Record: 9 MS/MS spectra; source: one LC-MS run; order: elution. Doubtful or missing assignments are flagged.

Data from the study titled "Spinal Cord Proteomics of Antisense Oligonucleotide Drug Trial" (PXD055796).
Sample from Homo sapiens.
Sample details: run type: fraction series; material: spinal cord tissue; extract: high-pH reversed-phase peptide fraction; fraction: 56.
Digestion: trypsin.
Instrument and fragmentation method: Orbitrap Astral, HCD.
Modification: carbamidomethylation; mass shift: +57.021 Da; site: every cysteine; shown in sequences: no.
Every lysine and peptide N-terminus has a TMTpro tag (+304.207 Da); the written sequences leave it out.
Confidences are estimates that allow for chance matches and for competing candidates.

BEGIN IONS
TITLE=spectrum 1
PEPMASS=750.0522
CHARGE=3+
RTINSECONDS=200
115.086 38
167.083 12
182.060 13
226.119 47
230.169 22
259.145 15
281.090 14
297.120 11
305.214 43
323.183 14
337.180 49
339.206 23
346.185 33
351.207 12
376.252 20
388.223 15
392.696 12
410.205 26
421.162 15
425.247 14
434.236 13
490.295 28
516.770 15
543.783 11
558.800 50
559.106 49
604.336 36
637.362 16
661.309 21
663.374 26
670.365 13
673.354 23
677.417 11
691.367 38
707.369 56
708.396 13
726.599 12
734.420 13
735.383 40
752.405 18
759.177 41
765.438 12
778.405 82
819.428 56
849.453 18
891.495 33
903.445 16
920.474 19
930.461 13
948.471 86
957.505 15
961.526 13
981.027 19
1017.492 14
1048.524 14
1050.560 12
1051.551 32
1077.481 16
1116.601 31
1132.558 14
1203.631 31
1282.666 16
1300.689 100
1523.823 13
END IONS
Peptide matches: {"ANNSQEPSPQLASSVASTR": "firm, 99%"}
Error: -3.0 ppm
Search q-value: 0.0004
Organism: Homo sapiens
Neutral mass: 2247.135 Da
Order taken from the database: P9-Q10, S13-V15, A16-R19
Ions assigned: 1300.689 (y13+); 948.471 (b6+); 778.405 (y8+); 707.369 (y7+); 819.428 (b5+); 558.800 (y11++); 226.119 (internal PQ); 305.214 (intact tag); 691.367 (b4+); 604.336 (b3+); 891.495 (y9+); 1116.601 (y11+); 1203.631 (y12+); 490.295 (b2+); 410.205 (internal PSPQ); 663.374 (a4+); 673.354 (b4-H2O+); 339.206 (internal PQL); 376.252 (b1+); 920.474 (a6+); 1282.666 (y13-H2O+); 1132.558 (b8+); 434.236 (y4+); 930.461 (b6-H2O+)

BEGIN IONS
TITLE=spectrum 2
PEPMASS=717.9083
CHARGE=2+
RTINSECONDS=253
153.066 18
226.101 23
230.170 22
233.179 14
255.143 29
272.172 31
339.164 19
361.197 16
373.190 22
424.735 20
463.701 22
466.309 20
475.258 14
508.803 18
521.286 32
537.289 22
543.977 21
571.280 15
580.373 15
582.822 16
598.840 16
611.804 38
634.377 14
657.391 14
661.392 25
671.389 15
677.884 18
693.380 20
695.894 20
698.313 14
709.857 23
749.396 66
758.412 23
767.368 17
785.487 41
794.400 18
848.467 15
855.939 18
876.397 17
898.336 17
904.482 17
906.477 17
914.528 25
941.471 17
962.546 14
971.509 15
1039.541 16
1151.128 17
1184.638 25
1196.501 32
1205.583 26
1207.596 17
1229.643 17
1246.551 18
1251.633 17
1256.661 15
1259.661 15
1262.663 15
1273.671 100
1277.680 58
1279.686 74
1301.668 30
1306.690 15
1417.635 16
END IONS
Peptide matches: {"TDEVVTLTPR": "firm, 99%"}
Error: -2.1 ppm
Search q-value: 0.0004
Organism: Homo sapiens
Neutral mass: 1433.802 Da
Order taken from the database: T1-D2, T6-T8, P9-R10
Ions assigned: 749.396 (b4+); 785.487 (y7+); 521.286 (b2+); 272.172 (y2+); 255.143 (y2-NH3+); 914.528 (y8+); 848.467 (b5+)

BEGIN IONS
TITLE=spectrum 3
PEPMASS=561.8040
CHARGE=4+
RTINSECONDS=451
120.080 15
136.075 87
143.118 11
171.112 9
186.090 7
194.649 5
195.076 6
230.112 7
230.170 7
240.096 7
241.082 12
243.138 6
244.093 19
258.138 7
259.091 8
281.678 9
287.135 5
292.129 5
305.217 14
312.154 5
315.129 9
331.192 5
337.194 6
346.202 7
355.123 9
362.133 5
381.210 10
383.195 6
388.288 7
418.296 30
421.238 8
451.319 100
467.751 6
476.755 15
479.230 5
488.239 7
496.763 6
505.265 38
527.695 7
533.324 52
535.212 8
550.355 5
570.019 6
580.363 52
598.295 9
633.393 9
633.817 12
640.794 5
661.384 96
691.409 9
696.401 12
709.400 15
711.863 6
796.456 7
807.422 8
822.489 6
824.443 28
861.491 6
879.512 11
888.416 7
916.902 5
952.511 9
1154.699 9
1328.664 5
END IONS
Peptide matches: {"IDQYQGADAVGLEEK": "firm, 99%"}
Error: -2.7 ppm
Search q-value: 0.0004
Organism: Homo sapiens
Neutral mass: 2243.187 Da
Order taken from the database: G6-V10
Ions assigned: 451.319 (y1+); 661.384 (b3+); 136.075 (imm(Y)); 533.324 (b2+); 580.363 (y2+); 418.296 (b1+); 824.443 (b4+); 244.093 (internal DQ); 709.400 (y3+); 241.082 (internal EE-H2O); 879.512 (y5+); 143.118 (internal AV-CO); 281.678 (y2-H2O++); 315.129 (internal GADA); 171.112 (internal AV); 633.393 (a3+); 952.511 (b5+); 259.091 (internal EE); 535.212 (internal DQYQ); 807.422 (b4-NH3+); 796.456 (a4+); 346.202 (y3-H2O++); 822.489 (y4+); 861.491 (y5-H2O+); 292.129 (internal QY)

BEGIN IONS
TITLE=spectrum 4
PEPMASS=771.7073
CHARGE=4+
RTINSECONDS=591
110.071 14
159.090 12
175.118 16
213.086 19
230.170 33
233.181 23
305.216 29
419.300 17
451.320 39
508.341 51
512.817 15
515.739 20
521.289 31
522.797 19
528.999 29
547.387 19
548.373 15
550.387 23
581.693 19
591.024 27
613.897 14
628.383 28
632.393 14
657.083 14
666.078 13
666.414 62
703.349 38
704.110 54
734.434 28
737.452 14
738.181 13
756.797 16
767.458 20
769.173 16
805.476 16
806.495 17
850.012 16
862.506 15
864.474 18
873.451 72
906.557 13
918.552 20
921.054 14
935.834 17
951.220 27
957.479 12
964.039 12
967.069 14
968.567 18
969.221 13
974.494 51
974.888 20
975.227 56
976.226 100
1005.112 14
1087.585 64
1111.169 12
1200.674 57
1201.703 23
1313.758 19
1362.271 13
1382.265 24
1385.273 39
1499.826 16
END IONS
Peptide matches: {"TDAKQKWLLLTGISAQQNR": "firm, 99%"}
Error: -2.3 ppm
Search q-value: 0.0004
Organism: Homo sapiens
Neutral mass: 3082.800 Da
Order taken from the database: T1-D2, A3-K4, Q5-K6, S14-N18
Ions assigned: 873.451 (y8+); 1087.585 (y10+); 666.414 (b9+++); 1200.674 (y11+); 704.110 (b10+++); 974.494 (y9+); 703.349 (y6+); 521.289 (b2+); 528.999 (b6+++); 305.216 (intact tag); 591.024 (b7+++); 767.458 (p-NH3++++); 1313.758 (y12+); 1499.826 (y13+); 175.118 (y1+); 756.797 (b12+++); 512.817 (b4++); 159.090 (imm(W)); 957.479 (y9-NH3+)

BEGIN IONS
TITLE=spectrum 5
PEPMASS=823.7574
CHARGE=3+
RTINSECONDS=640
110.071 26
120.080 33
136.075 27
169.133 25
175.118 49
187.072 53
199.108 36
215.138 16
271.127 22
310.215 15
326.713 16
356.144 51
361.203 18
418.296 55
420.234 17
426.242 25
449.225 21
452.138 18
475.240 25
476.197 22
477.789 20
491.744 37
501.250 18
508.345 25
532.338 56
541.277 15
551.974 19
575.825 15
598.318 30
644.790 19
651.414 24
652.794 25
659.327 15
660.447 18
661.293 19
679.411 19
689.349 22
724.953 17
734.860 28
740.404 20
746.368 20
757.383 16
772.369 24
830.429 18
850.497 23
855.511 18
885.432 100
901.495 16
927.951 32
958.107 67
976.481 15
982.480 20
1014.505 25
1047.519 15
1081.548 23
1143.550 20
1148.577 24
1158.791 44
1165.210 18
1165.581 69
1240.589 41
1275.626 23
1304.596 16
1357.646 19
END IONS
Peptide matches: {"QYSSDPVIEVAETCQLAVR": "good, 90%"}
Error: -1.5 ppm
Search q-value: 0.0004
Organism: Homo sapiens
Neutral mass: 2468.250 Da
Order taken from the database: Q1-D5, E9-V10, E12-V18
Ions assigned: 885.432 (b5+); 175.118 (y1+); 136.075 (imm(Y)); 1081.548 (b7+); 1275.626 (y11+); 982.480 (b6+); 976.481 (y8+); 1047.519 (y9+)

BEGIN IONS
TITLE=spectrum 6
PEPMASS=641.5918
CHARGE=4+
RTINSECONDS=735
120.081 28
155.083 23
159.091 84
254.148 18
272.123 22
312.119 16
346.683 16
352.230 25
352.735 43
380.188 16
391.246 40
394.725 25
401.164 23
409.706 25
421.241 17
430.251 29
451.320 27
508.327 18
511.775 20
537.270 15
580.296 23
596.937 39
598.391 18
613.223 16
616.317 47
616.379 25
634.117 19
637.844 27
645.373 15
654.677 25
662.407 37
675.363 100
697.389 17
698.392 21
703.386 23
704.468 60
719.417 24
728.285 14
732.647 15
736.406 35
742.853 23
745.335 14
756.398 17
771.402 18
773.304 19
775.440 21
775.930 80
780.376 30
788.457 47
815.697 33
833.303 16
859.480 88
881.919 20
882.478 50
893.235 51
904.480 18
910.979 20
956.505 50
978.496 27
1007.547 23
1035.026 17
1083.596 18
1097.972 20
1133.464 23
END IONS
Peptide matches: {"SPGELAWDAAEEAEVPGVK": "good, 90%"}
Error: -3.2 ppm
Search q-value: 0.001
Organism: Homo sapiens
Neutral mass: 2562.338 Da
Order taken from the database: S1-E4, W7-V15, P16-V18
Ions assigned: 675.363 (b4+); 859.480 (b6+); 159.091 (imm(W)); 704.468 (y4+); 788.457 (b5+); 352.735 (y4++); 451.320 (y1+); 401.164 (internal AAEE); 272.123 (internal AAE); 254.148 (internal VPG)

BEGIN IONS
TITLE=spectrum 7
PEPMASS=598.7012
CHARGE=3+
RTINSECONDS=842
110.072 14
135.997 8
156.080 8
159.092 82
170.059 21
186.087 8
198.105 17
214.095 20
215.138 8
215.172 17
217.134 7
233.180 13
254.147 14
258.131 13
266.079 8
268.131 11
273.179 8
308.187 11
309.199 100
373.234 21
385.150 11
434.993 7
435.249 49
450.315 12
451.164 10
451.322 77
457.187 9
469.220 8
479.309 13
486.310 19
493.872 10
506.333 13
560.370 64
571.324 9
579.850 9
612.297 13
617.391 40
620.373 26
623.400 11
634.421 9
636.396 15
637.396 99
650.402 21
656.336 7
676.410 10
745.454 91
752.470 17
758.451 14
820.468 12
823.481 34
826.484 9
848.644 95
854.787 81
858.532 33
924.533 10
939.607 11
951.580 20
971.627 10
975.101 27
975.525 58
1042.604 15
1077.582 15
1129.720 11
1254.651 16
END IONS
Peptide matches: {"LAAGQLLWWK": "firm, 99%"}
Error: -1.7 ppm
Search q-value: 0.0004
Organism: Homo sapiens
Neutral mass: 1793.082 Da
Order taken from the database: L1-A3
Ions assigned: 637.396 (y2+); 745.454 (b5+); 159.092 (imm(W)); 451.322 (y1+); 560.370 (b3+); 617.391 (b4+); 823.481 (y3+); 858.532 (b6+); 620.373 (y2-NH3+); 971.627 (b7+)

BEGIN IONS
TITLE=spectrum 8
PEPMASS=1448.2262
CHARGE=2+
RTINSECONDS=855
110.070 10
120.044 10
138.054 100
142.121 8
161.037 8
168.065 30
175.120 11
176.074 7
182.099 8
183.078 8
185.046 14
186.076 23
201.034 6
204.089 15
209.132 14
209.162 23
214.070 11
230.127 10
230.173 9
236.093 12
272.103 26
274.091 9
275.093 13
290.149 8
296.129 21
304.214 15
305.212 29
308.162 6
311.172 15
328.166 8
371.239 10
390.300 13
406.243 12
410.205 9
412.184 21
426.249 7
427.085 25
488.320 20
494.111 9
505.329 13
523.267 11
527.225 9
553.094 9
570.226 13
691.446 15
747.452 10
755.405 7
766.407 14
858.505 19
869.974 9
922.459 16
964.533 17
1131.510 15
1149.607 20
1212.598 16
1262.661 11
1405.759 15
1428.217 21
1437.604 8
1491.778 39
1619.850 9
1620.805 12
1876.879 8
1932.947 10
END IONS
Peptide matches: {"LSLESEGAGEGAAASPELSALEEAFR": "tentative, 60%"}
Neutral mass: 2894.438 Da
Ions assigned: 305.212 (intact tag); 922.459 (y8+); 505.329 (b2+); 390.300 (a1+); 175.120 (y1+); 1932.947 (y20+); 747.452 (b4+)

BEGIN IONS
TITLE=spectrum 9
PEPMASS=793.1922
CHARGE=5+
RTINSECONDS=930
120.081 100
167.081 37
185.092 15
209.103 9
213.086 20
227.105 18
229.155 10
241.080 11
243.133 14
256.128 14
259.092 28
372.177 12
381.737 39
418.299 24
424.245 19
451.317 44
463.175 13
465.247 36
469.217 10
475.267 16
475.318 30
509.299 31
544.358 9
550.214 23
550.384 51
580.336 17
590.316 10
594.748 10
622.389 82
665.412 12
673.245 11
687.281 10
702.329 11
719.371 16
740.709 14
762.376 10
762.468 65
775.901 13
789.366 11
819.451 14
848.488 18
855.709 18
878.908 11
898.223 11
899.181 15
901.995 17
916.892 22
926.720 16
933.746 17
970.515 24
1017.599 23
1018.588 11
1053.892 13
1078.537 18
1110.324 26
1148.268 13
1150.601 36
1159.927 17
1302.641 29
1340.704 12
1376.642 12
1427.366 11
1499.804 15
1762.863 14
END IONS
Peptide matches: {"IGFPETTEEELEEIASENSDCIFPSAPDVK": "good, 90%"}
Error: -2.0 ppm
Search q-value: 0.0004
Organism: Homo sapiens
Neutral mass: 3960.925 Da
Order taken from the database: P4-E5, T6-F23, P24-A26
Ions assigned: 120.081 (imm(F)); 622.389 (b3+); 762.468 (y4+); 550.384 (y2+); 451.317 (y1+); 381.737 (y4++); 509.299 (y7++); 475.318 (b2+); 418.299 (b1+); 1017.599 (y7+); 848.488 (b5+); 256.128 (internal PSA); 665.412 (y3+); 372.177 (internal EEL); 687.281 (internal PETTEE)